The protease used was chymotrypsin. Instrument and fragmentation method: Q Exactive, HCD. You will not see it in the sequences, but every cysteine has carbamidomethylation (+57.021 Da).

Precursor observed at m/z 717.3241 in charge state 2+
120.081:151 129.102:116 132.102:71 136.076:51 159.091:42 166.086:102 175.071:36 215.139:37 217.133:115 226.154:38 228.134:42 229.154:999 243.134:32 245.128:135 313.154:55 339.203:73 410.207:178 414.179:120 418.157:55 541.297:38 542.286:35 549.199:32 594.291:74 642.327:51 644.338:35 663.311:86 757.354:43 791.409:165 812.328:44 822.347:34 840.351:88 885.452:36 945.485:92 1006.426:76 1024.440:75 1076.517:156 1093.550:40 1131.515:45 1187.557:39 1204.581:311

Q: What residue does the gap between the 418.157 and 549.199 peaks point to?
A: The spacing comes out at 131.042. That corresponds to methionine (M), residue mass 131.040.

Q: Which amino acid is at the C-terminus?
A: Phenylalanine, i.e. F.

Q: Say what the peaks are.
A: 166.086 y1 +F, 313.154 y2 +F, 410.207 y3 +P, 594.291 y5 +PS, 757.354 y6 +Y, 885.452 y7 +K, 1131.515 y9 +DM, 175.071 b2 +SS, 418.157 b4 +QD, 549.199 b5 +M, 840.351 b7 +KY, 1024.440 b9 +PS, 822.347 b7-H2O, 1006.426 b9-H2O, 120.081 imm(F), 136.076 imm(Y)

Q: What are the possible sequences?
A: SSQDMKYPSPFF [99%]
Likely also present: KPPYSAFPGMQPL (2+, m/z 716.87): 132.102 y1, 226.154 b2, 229.154 y2, 642.327 y6, 644.338 b6, 791.409 b7, 945.485 b9, 1076.517 b10, 1204.581 b11